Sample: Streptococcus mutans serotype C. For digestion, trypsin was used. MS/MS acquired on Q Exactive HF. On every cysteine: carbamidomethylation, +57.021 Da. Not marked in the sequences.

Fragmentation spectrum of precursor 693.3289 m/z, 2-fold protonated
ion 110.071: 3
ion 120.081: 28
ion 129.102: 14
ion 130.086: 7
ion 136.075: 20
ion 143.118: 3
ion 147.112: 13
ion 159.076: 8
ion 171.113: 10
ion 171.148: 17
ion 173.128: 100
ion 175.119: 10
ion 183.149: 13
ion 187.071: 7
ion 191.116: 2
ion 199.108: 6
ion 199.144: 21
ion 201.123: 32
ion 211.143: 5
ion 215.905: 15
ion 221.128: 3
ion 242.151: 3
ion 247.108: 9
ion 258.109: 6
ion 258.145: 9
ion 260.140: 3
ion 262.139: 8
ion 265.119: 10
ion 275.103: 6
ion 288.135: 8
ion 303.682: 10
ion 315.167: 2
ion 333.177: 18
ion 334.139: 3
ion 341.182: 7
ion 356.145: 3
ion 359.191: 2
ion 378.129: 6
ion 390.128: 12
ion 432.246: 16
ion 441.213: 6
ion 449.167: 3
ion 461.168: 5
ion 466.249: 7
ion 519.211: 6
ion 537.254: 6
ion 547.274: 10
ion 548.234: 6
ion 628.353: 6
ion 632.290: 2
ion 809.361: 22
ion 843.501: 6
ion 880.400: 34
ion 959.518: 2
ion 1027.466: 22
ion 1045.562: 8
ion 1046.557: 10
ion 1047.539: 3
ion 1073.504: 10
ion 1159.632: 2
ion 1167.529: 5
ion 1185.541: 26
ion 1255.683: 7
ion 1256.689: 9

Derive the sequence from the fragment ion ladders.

The precursor appears at m/z 693.3289 with charge 2+; its neutral mass is 1384.643 Da.

y ions read from the C-terminal end; the starting point is water plus a proton (19.018):
y1 147.112: +128.094 = K
y2 262.139: +115.027 = D
y3 333.177: +71.038 = A
y4 432.246: +99.069 = V
y5 547.274: +115.028 = D
y7 809.361: +262.087 = tentatively D + F, or M + M, order unknown
y8 880.400: +71.039 = A
y9 1027.466: +147.066 = F
y11 1185.541: +158.075 = tentatively A + S, or G + T, order unknown
Going from the last y ion to the whole peptide (MH+): 200.11 = tentatively L/I + S, or T + V, order unknown

The b ions, taken from the N-terminus, build up from a proton (1.007):
b2 201.123: +200.116 = tentatively L/I + S, or T + V, order unknown
b3 258.145: +57.022 = G
b4 359.191: +101.046 = T

The steps fix [200.116 Da]GTFA[262.087 Da]DVADK, where a mass stands for residues that they leave open.

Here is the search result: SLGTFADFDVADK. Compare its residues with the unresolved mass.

- SL: calculated 200.116, observed 200.116
- DF: calculated 262.095, observed 262.087
Its calculated mass is 1384.651 Da, and the precursor gives 1384.643.

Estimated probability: 0.90
Annotation:
120.081: Imm-F
129.102: y1-H2O
130.086: y1-NH3
143.118: internal-LG-CO
147.112: y1
159.076: internal-GT
171.113: internal-LG
173.128: a2
187.071: internal-AD
201.123: b2
258.145: b3
262.139: y2
315.167: y3-H2O
333.177: y3
334.139: internal-FAD
341.182: b4-H2O
359.191: b4
378.129: internal-DFD
432.246: y4
449.167: internal-ADFD
547.274: y5
809.361: y7
880.400: y8
1027.466: y9
1167.529: y11-H2O
1185.541: y11